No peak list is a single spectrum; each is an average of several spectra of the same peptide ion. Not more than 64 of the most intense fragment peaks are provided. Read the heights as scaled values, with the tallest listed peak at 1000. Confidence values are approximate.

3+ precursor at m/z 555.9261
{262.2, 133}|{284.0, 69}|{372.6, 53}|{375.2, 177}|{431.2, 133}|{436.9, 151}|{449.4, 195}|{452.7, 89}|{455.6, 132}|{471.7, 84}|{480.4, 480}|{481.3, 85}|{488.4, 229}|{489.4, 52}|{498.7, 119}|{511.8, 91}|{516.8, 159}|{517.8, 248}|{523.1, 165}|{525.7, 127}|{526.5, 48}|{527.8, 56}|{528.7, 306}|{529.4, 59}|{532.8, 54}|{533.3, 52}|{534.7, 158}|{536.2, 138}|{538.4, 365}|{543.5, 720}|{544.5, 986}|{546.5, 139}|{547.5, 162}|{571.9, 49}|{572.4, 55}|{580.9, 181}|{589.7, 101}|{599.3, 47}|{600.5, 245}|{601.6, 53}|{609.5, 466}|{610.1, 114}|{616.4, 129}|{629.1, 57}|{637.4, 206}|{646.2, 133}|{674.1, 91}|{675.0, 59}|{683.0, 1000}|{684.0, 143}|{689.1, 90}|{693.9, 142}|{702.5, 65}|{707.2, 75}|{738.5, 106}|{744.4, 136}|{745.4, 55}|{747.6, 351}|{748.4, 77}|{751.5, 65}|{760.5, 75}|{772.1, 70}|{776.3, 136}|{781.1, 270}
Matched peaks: 262.2 (y2), 375.2 (y3), 488.4 (y4), 616.4 (y5), 744.4 (y6), 436.9 (y7 2+), 480.4 (y8 2+), 609.5 (y10 2+), 683.0 (y11 2+), 747.6 (y12 2+), 449.4 (b4), 707.2 (b6), 525.7 (b9 2+), 760.5 (b13 2+), 431.2 (b4-H2O), 776.3 (y13 2+ or b7-H2O), 489.4 (y4 13C), 745.4 (y6 13C)
Possible identities: {"DGEM(ox)EESKQQLIDK": "99%"}
Modifications: oxidation on M4 | Matched intensity: 37% | Bonds covered: 11 of 13 | Source protein: ATP phosphoribosyltransferase (hisG, P60757) | Position in protein: 199-212 | Order not fixed by the main ion series: D1-G2

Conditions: Organism: Escherichia coli. Tandem mass spectra were obtained by CID. Fragment m/z values are accurate only to about 0.5.